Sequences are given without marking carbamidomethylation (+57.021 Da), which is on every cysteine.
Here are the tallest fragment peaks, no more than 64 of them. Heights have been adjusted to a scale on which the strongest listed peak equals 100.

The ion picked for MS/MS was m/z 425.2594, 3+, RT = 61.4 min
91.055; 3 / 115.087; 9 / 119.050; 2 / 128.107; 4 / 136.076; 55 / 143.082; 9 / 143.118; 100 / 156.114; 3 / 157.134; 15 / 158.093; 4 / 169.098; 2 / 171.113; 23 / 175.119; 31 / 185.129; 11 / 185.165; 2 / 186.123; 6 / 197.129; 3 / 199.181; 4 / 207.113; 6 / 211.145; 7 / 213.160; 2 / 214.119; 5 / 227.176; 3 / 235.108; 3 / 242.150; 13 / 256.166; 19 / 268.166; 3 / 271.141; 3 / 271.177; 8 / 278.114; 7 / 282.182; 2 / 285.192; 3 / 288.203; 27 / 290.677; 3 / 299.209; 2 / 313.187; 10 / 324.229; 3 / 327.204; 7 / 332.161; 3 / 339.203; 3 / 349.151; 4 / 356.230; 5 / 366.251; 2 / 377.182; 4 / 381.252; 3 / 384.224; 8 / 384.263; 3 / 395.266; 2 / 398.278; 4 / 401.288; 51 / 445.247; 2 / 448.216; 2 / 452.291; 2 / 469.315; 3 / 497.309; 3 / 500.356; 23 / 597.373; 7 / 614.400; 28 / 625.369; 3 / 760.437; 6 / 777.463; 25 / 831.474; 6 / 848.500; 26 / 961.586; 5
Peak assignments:
175.119	y1
288.203	y2
401.288	y3
500.356	y4
614.400	y5
777.463	y6
848.500	y7
961.586	y8
171.113	b2
242.150	b3
313.187	b4
497.309	b6
158.093	y1-NH3
271.177	y2-NH3
384.263	y3-NH3
597.373	y5-NH3
760.437	y6-NH3
831.474	y7-NH3
143.118	a2
285.192	a4
469.315	a6
115.087	int(AA-CO)
143.082	int(AA)
157.134	int(IA-CO)
185.129	int(IA)
185.165	int(VL-CO)
186.123	int(NV-CO)
199.181	int(LL-CO)
207.113	int(AY-CO)
213.160	int(VL)
214.119	int(NV)
227.176	int(LL)
235.108	int(AY)
256.166	int(IAA)
278.114	int(YN)
327.204	int(NVL)
349.151	int(AYN)
377.182	int(YNV)
136.076	imm. Y
Possible peptides: {"GIAALAYNVLLR": "secure"}
Molecular formula: C59H100N16O15; Explained intensity: 88%; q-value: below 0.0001; Measured neutral mass: 1272.756 Da

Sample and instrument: Species of origin: Fusarium graminearum. Sample details: extract: stress granule-enriched fraction. Digest: trypsin. Instrument | Q Exactive.